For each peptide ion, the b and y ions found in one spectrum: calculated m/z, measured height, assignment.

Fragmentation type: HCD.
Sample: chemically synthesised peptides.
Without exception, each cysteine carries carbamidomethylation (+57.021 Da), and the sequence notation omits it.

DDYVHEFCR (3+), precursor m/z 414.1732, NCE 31
175.119 31 y(1)
231.061 8 b(2)
315.630 4 b(5)++
335.150 13 y(2)
374.663 100 y(5)++
424.198 28 y(6)++
482.218 33 y(3)
505.729 9 y(7)++
563.243 3 y(8)++
611.261 69 y(4)
630.252 5 b(5)
748.320 37 y(5)
847.388 10 y(6)

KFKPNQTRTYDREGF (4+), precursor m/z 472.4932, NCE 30
166.086 4 y(1)
223.108 2 y(2)
276.171 17 b(2)
308.184 1 b(5)++
334.194 1 b(8)+++
352.150 1 y(3)
404.266 1 b(3)
422.231 1 b(10)+++
460.574 1 b(11)+++
495.236 15 y(12)+++
508.251 6 y(4)
522.249 2 y(8)++
537.934 20 y(13)+++
572.773 17 y(9)++
574.629 1 b(14)+++
586.957 54 y(14)+++
623.278 3 y(5)
636.802 15 y(10)++
693.823 5 y(11)++
742.350 100 y(12)++
786.342 1 y(6)
806.397 1 y(13)++
887.389 1 y(7)

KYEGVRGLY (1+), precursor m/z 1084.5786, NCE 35
182.081 3 y(1)
292.166 6 b(2)
352.187 2 y(3)
421.208 21 b(3)
478.230 5 b(4)
508.288 15 y(4)
577.298 23 b(5)
607.356 5 y(5)
664.378 100 y(6)
733.399 48 b(6)
790.421 10 b(7)
793.420 7 y(7)
903.505 15 b(8)
956.484 5 y(8)

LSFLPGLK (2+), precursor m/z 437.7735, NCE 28
147.113 4 y(1)
201.123 40 b(2)
348.192 5 b(3)
414.271 87 y(4)
527.355 26 y(5)
674.424 92 y(6)
761.456 100 y(7)

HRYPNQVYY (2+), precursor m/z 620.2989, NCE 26
182.081 5 y(1)
294.167 7 b(2)
334.667 1 b(5)++
345.145 30 y(2)
398.696 60 b(6)++
444.213 1 y(3)
448.230 100 b(7)++
457.231 4 b(3)
529.762 65 b(8)++
554.283 1 b(4)
572.271 1 y(4)
668.326 4 b(5)
783.367 2 y(6)
796.385 15 b(6)
895.453 39 b(7)
946.430 4 y(7)
1058.517 5 b(8)
1102.532 3 y(8)

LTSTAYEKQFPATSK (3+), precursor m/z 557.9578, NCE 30
147.113 8 y(1)
215.139 27 b(2)
234.145 10 y(2)
252.145 2 y(5)++
335.193 8 y(3)
406.230 2 y(4)
453.756 3 y(8)++
503.282 22 y(5)
518.277 3 y(9)++
599.809 10 y(10)++
635.327 15 y(11)++
650.351 10 y(6)
685.851 15 y(12)++
729.367 100 y(13)++
763.380 1 b(14)++
778.409 8 y(7)
779.891 59 y(14)++
906.504 6 y(8)
1035.547 6 y(9)
1198.610 3 y(10)
1269.647 2 y(11)

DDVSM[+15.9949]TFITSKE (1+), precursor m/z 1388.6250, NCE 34
231.061 7 b(2)
276.155 48 y(2)
330.130 40 b(3)
363.187 44 y(3)
417.162 53 b(4)
464.235 100 y(4)
564.197 27 b(5)
577.319 96 y(5)
665.245 68 b(6)
724.388 69 y(6)
812.313 45 b(7)
825.435 51 y(7)
925.397 15 b(8)
1026.445 11 b(9)
1059.503 17 y(9)
1158.571 15 y(10)
1273.598 8 y(11)

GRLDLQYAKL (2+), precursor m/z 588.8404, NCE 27
132.102 2 y(1)
214.130 2 b(2)
260.197 39 y(2)
278.166 1 b(5)++
327.214 1 b(3)
331.234 11 y(3)
342.195 9 b(6)++
423.727 10 b(7)++
442.241 14 b(4)
459.246 5 b(8)++
494.297 6 y(4)
523.293 4 b(9)++
555.325 7 b(5)
622.356 1 y(5)
683.383 39 b(6)
735.440 5 y(6)
846.447 39 b(7)
850.467 1 y(7)
917.484 100 b(8)
963.551 2 y(8)
1045.579 3 b(9)

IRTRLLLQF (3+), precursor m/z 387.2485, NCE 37
166.086 96 y(1)
186.124 3 b(3)++
264.174 79 b(4)++
270.192 6 b(2)
320.716 42 b(5)++
377.258 100 b(6)++
433.800 25 b(7)++
497.830 9 b(8)++
640.425 5 b(5)
753.509 17 b(6)

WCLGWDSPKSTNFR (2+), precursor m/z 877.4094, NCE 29
175.119 16 y(1)
347.117 94 b(2)
436.230 6 y(3)
460.201 17 b(3)
468.749 6 y(8)++
517.223 21 b(4)
537.278 11 y(4)
619.302 11 y(10)++
624.310 29 y(5)
647.812 42 y(11)++
703.302 4 b(5)
704.354 79 y(12)++
752.405 4 y(6)
784.370 69 y(13)++
818.329 14 b(6)
849.458 79 y(7)
905.361 4 b(7)
936.490 100 y(8)
1051.517 87 y(9)
1237.596 33 y(10)
1294.617 92 y(11)
1407.702 60 y(12)
1567.732 4 y(13)

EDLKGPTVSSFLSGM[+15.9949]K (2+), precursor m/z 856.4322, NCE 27
147.113 8 y(1)
245.077 32 b(2)
294.148 6 y(2)
351.170 11 y(3)
358.161 22 b(3)
438.202 20 y(4)
486.256 12 b(4)
543.277 31 b(5)
551.286 9 y(5)
613.808 3 y(12)++
677.855 37 y(13)++
698.354 5 y(6)
734.397 67 y(14)++
741.378 2 b(7)
785.386 5 y(7)
791.911 4 y(15)++
840.446 8 b(8)
872.418 30 y(8)
971.487 6 y(9)
1072.534 2 y(10)
1161.579 3 b(11)
1169.587 41 y(11)
1226.609 100 y(12)
1274.663 6 b(12)
1354.703 6 y(13)
1361.695 2 b(13)

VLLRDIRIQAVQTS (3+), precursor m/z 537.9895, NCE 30
106.050 17 y(1)
207.098 22 y(2)
213.160 1 b(2)
335.156 1 y(3)
433.782 1 b(7)++
554.353 7 b(9)++
589.872 40 b(10)++
597.372 22 b(5)
639.406 76 b(11)++
703.436 100 b(12)++
710.456 1 b(6)
753.959 22 b(13)++

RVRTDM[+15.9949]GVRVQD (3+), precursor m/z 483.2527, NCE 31
134.045 8 y(1)
206.643 4 b(3)++
256.177 2 b(2)
257.166 3 b(4)++
262.103 3 y(2)
314.680 100 b(5)++
388.198 3 b(6)++
416.708 2 b(7)++
466.243 5 b(8)++
517.273 7 y(4)
544.293 2 b(9)++
593.827 5 b(10)++
616.341 4 y(5)
628.353 2 b(5)
646.325 4 y(11)++
673.363 20 y(6)
820.398 14 y(7)
935.425 2 y(8)
1036.473 1 y(9)